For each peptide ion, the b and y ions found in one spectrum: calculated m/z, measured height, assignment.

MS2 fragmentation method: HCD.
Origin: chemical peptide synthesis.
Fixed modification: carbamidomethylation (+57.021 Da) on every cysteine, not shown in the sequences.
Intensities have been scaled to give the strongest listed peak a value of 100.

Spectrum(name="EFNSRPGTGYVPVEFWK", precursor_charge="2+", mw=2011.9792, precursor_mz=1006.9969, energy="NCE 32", peaks=[(147.113, 32, "y1"), (277.118, 7, "b2"), (333.192, 83, "y2"), (391.161, 2, "b3"), (480.261, 43, "y3"), (555.254, 8, "b10++"), (604.788, 12, "b11++"), (609.303, 25, "y4"), (634.294, 28, "b5"), (653.315, 10, "b12++"), (702.849, 3, "b13++"), (708.372, 2, "y5"), (767.370, 7, "b14++"), (805.424, 60, "y6"), (811.920, 2, "y14++"), (840.904, 2, "b15++"), (904.493, 5, "y7"), (933.944, 7, "b16++"), (942.476, 3, "y16++"), (946.438, 7, "b9"), (1109.501, 23, "b10"), (1124.578, 2, "y9"), (1208.569, 100, "b11"), (1379.699, 12, "y12"), (1404.691, 17, "b13"), (1533.733, 50, "b14"), (1680.802, 25, "b15"), (1866.881, 3, "b16")])

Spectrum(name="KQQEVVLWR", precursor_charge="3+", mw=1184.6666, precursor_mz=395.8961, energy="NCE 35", peaks=[(175.119, 53, "y1"), (193.113, 1, "b3++"), (237.645, 3, "y3++"), (257.161, 11, "b2"), (257.635, 3, "b4++"), (361.198, 55, "y2"), (385.219, 15, "b3"), (474.282, 100, "y3"), (514.262, 41, "b4"), (573.351, 70, "y4"), (613.330, 21, "b5"), (672.419, 5, "y5"), (712.399, 4, "b6")])

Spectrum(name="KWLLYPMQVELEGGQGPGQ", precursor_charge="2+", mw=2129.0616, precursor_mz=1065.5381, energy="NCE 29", peaks=[(147.076, 21, "y1"), (204.098, 14, "y2"), (301.151, 90, "y3"), (315.182, 3, "b2"), (358.172, 100, "y4"), (428.266, 11, "b3"), (486.231, 13, "y5"), (541.350, 22, "b4"), (543.252, 10, "y6"), (600.274, 22, "y7"), (704.413, 69, "b5"), (729.316, 8, "y8"), (765.905, 1, "b12++"), (794.416, 1, "b13++"), (801.466, 2, "b6"), (842.400, 10, "y9"), (915.466, 4, "b16++"), (932.506, 8, "b7"), (971.443, 6, "y10"), (992.503, 2, "b18++"), (1060.565, 9, "b8"), (1070.511, 5, "y11"), (1159.633, 15, "b9"), (1198.570, 2, "y12"), (1288.676, 9, "b10"), (1401.760, 6, "b11"), (1426.663, 12, "y14"), (1530.802, 4, "b12"), (1587.824, 1, "b13")])

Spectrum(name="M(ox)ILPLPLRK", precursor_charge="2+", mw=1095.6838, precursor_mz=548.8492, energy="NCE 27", peaks=[(147.113, 3, "y1"), (261.127, 31, "b2"), (362.247, 5, "y6++"), (374.211, 50, "b3"), (418.789, 9, "y7++"), (513.351, 9, "y4"), (584.348, 2, "b5"), (626.435, 2, "y5"), (723.488, 100, "y6"), (836.572, 24, "y7")])

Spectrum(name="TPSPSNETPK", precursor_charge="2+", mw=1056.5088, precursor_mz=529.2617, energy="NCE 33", peaks=[(147.113, 18, "y1"), (199.108, 44, "b2"), (244.166, 52, "y2"), (286.140, 14, "b3"), (345.213, 11, "y3"), (386.695, 39, "y7++"), (430.211, 16, "y8++"), (478.738, 27, "y9++"), (588.299, 5, "y5"), (675.331, 23, "y6"), (772.384, 100, "y7"), (859.416, 67, "y8"), (956.468, 7, "y9")])

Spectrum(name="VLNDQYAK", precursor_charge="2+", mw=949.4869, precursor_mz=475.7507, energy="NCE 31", peaks=[(147.113, 7, "y1"), (213.160, 19, "b2"), (218.150, 9, "y2"), (381.213, 19, "y3"), (426.217, 1, "y7++"), (509.272, 14, "y4"), (624.299, 16, "y5"), (738.342, 100, "y6"), (851.426, 40, "y7")])

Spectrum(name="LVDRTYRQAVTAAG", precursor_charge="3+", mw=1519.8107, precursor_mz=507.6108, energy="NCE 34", peaks=[(147.076, 31, "y2"), (213.160, 3, "b2"), (218.114, 2, "y3"), (452.754, 5, "b7++"), (484.288, 2, "b4"), (489.267, 1, "y6"), (516.783, 5, "b8++"), (552.301, 25, "b9++"), (601.836, 24, "b10++"), (652.359, 100, "b11++"), (654.836, 2, "y12++"), (687.878, 99, "b12++"), (723.397, 15, "b13++")])

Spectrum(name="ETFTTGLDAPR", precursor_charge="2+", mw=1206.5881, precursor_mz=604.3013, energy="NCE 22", peaks=[(175.119, 7, "y1"), (231.098, 16, "b2"), (272.172, 23, "y2"), (343.209, 23, "y3"), (365.198, 3, "y7++"), (378.166, 6, "b3"), (415.722, 10, "y8++"), (458.236, 36, "y4"), (479.214, 8, "b4"), (489.256, 19, "y9++"), (571.320, 16, "y5"), (580.261, 4, "b5"), (628.341, 100, "y6"), (729.389, 68, "y7"), (750.367, 6, "b7"), (830.437, 46, "y8"), (977.505, 34, "y9")])

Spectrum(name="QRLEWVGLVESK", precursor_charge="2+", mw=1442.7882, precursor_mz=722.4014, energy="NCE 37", peaks=[(147.113, 40, "y1"), (234.145, 100, "y2"), (285.167, 8, "b2"), (363.187, 34, "y3"), (398.251, 2, "b3"), (406.724, 2, "b6++"), (435.235, 18, "b7++"), (462.256, 21, "y4"), (491.777, 10, "b8++"), (527.294, 26, "b4"), (541.311, 1, "b9++"), (575.340, 2, "y5"), (632.361, 17, "y6"), (658.372, 4, "y11++"), (713.373, 31, "b5"), (731.430, 7, "y7"), (812.441, 19, "b6"), (869.463, 98, "b7"), (917.509, 2, "y8"), (982.547, 85, "b8"), (1081.615, 32, "b9"), (1210.658, 45, "b10"), (1297.690, 8, "b11")])

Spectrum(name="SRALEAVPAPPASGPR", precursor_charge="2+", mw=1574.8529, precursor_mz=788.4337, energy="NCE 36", peaks=[(557.304, 17, "b5"), (628.341, 11, "b6"), (681.368, 17, "y7"), (727.410, 17, "b7"), (849.458, 100, "y9"), (895.500, 33, "b9"), (948.526, 17, "y10"), (1019.563, 22, "y11"), (1148.606, 6, "y12"), (1332.727, 17, "y14")])